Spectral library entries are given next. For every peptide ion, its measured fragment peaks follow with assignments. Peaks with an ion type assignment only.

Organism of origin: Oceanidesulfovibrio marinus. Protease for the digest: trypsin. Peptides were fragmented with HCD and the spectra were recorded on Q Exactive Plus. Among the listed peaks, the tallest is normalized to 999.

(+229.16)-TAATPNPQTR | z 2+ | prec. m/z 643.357
112.087 <127> [imm(R-NH3)]
175.119 <777> [y1]
226.118 <184> [int PQ]
230.170 <999> [whole tag]
303.223 <266> [a1]
331.217 <512> [b1]
402.254 <413> [b2]
473.291 <523> [b3]
484.251 <300> [y4-NH3]
574.338 <810> [b4]
634.352 <658> [precursor-H2O^2]
712.372 <537> [y6]
785.435 <777> [b6]
813.422 <243> [y7]
884.460 <233> [y8]
955.492 <401> [y9]
Confidence: 0.99